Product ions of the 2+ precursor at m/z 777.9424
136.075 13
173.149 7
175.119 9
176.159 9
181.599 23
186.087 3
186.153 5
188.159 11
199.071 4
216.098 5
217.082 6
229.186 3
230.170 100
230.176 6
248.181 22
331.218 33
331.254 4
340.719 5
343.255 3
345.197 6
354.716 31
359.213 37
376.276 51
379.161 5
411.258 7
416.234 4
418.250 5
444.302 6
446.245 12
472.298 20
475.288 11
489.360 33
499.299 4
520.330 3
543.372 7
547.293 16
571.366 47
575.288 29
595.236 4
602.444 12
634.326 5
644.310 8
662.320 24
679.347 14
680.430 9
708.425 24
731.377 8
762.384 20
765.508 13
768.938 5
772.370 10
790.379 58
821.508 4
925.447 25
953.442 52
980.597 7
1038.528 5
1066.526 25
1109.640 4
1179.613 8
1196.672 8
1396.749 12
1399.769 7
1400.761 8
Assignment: [TMT6plex]-ESESQYILK[TMT6plex], very strong
Chemical formula: C64[13C]8H117N13[15N]2O22; Monoisotopic mass: 1553.8707 Da; Matched intensity: 65%; Bonds covered: 8 of 8; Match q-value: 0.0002; Source protein: Protocadherin Fat 2 (Fat2, O88277); Location: 884-892; Species: Rattus norvegicus
Assigned peaks:
136.075: imm(Y)
199.071: int SE-H2O
216.098: int SQ
217.082: int SE
230.170: whole tag
331.218: a1
359.213: b1
376.276: y1
379.161: int SQY
418.250: a2
446.245: b2
489.360: y2
547.293: a3
575.288: b3
602.444: y3
634.326: a4
644.310: b4-H2O
662.320: b4
762.384: a5
765.508: y4
768.938: p-H2O 2+
772.370: b5-H2O
790.379: b5
925.447: a6
953.442: b6
980.597: y6
1038.528: a7
1066.526: b7
1109.640: y7
1179.613: b8
1196.672: y8

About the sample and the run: The sample is from Rattus norvegicus. Sample conditions: material: whole brain. For digestion, trypsin was used. Measured on Orbitrap Fusion (HCD).